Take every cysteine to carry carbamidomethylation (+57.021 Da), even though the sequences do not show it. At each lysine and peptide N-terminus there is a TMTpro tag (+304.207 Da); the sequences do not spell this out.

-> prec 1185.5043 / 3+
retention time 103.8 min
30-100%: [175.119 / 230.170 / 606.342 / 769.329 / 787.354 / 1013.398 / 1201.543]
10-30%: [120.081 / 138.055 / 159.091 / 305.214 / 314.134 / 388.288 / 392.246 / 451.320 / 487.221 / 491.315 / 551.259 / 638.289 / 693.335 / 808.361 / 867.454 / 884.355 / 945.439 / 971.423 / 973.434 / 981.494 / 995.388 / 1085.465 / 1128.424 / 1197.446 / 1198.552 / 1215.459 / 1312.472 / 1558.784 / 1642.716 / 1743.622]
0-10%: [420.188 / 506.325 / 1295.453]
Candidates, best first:
1) SVDFNNWKDWEDDS[+79.9663]DEDMSNFDR (confident)
Calculated mass: 3553.4903 Da
Precursor mass error: +0.2 ppm
Cleavages seen: 12 of 22
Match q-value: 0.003
Source protein: Prostaglandin E synthase 3 (Ptges3, Q9R0Q7)
Residues the ladder does not order: F4-N5, W7-S14, N20-D22
Fragment matches: y1 (175.12), y4 (551.26), y5 (638.29), y6 (769.33), y7 (884.36), y8 (1013.40), y9 (1128.42), b1 (392.25), b2 (491.32), b3 (606.34), b5 (867.45), b6 (981.49), y3-NH3 (420.19), y8-H2O (995.39), y10-H3PO4 (1197.45), y11-H3PO4 (1312.47), Imm-F (120.08), Imm-W (159.09), cleaved tag (305.21)

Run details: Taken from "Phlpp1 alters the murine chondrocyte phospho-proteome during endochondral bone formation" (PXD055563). The sample analysed here came from Mus musculus. Digestion enzyme: trypsin. MS used: Orbitrap Fusion Lumos.